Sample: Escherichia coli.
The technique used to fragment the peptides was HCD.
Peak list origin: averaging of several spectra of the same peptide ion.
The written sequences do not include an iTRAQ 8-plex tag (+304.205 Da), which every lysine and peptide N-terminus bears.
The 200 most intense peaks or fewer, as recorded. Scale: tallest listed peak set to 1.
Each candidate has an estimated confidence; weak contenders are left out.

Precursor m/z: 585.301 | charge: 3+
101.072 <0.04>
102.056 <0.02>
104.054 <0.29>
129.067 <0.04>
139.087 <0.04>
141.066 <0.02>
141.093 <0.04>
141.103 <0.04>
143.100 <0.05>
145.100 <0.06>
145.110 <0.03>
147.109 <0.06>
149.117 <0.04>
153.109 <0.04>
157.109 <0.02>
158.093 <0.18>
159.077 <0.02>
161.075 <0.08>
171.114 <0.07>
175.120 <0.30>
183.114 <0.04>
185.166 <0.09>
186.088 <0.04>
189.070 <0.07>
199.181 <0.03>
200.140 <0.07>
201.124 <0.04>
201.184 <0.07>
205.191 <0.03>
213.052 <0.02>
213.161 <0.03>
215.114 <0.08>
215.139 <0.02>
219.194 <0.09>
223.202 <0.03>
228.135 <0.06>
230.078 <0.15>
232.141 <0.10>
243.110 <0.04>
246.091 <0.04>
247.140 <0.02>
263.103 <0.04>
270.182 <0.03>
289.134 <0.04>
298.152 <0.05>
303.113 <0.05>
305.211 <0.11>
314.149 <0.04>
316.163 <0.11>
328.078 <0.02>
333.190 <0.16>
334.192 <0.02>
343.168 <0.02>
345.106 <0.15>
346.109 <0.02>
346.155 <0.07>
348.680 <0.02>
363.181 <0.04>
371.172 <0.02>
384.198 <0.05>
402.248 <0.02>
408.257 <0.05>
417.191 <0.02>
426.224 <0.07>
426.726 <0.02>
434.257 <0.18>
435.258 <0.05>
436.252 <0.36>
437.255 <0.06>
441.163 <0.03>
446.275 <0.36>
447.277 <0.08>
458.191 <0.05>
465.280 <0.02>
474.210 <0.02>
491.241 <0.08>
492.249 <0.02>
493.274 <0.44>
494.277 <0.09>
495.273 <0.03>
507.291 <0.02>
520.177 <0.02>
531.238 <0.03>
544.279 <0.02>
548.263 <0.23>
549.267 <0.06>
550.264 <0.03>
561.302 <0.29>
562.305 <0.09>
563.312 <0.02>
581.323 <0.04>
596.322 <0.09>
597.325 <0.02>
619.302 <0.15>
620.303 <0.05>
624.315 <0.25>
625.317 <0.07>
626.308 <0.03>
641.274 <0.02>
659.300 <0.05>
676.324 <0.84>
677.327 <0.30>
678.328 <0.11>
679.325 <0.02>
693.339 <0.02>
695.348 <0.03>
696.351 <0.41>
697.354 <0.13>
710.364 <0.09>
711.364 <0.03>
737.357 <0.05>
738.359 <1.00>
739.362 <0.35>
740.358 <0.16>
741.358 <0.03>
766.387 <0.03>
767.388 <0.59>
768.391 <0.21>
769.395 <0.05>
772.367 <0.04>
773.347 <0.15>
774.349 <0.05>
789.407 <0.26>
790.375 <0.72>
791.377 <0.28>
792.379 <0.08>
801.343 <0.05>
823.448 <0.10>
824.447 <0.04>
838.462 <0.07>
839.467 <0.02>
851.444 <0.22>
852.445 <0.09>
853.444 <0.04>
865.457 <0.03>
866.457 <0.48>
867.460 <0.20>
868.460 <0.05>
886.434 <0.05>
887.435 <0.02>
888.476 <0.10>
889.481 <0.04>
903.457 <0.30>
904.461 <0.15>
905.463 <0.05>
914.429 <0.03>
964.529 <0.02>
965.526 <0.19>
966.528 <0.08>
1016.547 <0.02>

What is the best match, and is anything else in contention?
#1 MGMNIINDDITGR | 0.99

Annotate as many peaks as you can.
175.120  y1
232.141  y2
333.190  y3
446.275  y4
561.302  y5
676.324  y6
790.375  y7
903.457  y8
1016.547  y9
436.252  b1
493.274  b2
624.315  b3
738.359  b4
851.444  b5
964.529  b6
157.109  y1-H2O
158.093  y1-NH3
215.114  y2-NH3
316.163  y3-NH3
544.279  y5-NH3
659.300  y6-NH3
772.367  y7-H2O
773.347  y7-NH3
886.434  y8-NH3
408.257  a1
465.280  a2
596.322  a3
710.364  a4
823.448  a5
141.066  int. TG-H2O
159.077  int. TG
161.075  int. GM-CO
189.070  int. GM
200.140  int. NI-CO
215.139  int. IT
228.135  int. NI
230.078  int. ND
246.091  int. MN
303.113  int. GMN
343.168  int. IND
345.106  int. NDD
458.191  int. INDD
104.054  Imm-M
305.211  intact tag
334.192  y3 isotope
346.109  int. NDD isotope
437.255  b1 isotope
447.277  y4 isotope
494.277  b2 isotope
495.273  b2 2nd isotope
562.305  y5 isotope
563.312  y5 2nd isotope
597.325  a3 isotope
625.317  b3 isotope
677.327  y6 isotope
678.328  y6 2nd isotope
679.325  y6 3rd isotope
711.364  a4 isotope
739.362  b4 isotope
740.358  b4 2nd isotope
741.358  b4 3rd isotope
774.349  y7-NH3 isotope
791.377  y7 isotope
792.379  y7 2nd isotope
824.447  a5 isotope
852.445  b5 isotope
853.444  b5 2nd isotope
887.435  y8-NH3 isotope
904.461  y8 isotope
905.463  y8 2nd isotope

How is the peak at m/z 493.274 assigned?
The annotation at m/z 493.274 is b2, which stands for the first 2 residues (MG), charge 1+.